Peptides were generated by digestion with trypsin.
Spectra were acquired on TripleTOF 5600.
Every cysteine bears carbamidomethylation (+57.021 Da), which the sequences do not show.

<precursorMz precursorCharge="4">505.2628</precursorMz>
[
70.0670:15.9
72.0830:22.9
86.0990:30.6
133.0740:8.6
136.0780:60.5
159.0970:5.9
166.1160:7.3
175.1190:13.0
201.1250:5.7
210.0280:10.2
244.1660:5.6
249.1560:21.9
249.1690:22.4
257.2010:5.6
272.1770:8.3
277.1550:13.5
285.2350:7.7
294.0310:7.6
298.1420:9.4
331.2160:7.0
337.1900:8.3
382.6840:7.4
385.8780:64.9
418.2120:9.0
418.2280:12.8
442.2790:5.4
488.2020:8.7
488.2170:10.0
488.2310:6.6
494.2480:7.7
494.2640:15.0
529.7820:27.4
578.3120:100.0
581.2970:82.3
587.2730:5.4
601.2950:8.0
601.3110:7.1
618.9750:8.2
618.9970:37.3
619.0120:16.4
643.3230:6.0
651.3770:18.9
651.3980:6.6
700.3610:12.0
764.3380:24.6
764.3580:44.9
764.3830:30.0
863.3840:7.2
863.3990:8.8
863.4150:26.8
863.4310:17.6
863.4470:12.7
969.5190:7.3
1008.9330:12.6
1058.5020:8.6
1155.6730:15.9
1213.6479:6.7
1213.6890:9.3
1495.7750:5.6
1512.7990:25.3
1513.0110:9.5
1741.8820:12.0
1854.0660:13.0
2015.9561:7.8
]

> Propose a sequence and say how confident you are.
YLSREDVPAEVVEAERR
Estimated confidence: high
Other possibilities: none found

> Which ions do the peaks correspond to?
70.0670 imm P | 72.0830 imm V | 86.0990 imm L/I | 136.0780 imm Y | 166.1160 y2²⁺ | 175.1190 y1 | 201.1250 LS internal | 249.1560 a2 | 277.1550 b2 | 298.1420 PAE internal | 331.2160 y2 | 382.6840 b6²⁺ | 385.8780 y10³⁺ | 494.2640 y8²⁺ | 529.7820 y9²⁺ | 578.3120 y10²⁺ | 581.2970 y15³⁺ | 618.9970 y16³⁺ | 643.3230 y5-NH3 | 764.3580 b6 | 863.4310 b7 | 969.5190 y8-H2O | 1741.8820 y15

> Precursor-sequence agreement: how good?
The expected m/z is 505.2630, making the error -0.4 ppm.